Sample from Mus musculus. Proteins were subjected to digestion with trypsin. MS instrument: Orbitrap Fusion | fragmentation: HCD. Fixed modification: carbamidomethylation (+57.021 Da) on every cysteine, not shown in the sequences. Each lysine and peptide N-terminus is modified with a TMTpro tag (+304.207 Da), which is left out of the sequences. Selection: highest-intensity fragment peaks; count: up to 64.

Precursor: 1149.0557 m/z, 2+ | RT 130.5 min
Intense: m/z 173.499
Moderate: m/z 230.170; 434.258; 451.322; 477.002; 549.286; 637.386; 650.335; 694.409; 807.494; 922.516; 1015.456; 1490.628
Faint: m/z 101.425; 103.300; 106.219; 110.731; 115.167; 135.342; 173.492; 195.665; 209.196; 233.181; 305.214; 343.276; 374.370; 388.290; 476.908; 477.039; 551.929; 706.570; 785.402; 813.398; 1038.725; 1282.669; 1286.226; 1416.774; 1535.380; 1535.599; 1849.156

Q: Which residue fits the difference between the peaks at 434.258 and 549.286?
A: A difference of 115.028 is observed; it matches aspartate (D), residue mass 115.027.

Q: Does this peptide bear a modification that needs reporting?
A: No.

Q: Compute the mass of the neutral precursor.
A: First m/z − 1.00728, then × 2: 2296.097 Da.

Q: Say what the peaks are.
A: 451.32 y1+ +K; 637.39 y3+ +GE; 694.41 y4+ +G; 807.49 y5+ +L; 922.52 y6+ +D; 1282.67 y9+ +TCV; 434.26 b1+ +E; 549.29 b2+ +D; 650.34 b3+ +T; 813.40 b4+ +Y; 1015.46 b6+ +SD; 1490.63 b10+; 785.40 a4+; 305.21 intact tag

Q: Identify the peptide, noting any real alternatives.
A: EDTYSDTCVDLGGEK
Match confidence: 0.99
Other contenders: none

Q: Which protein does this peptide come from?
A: Nuclear pore complex protein Nup133 (Nup133, Q8R0G9), residues 192 to 206.

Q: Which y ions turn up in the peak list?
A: y1, y3, y4, y5, y6 and y9.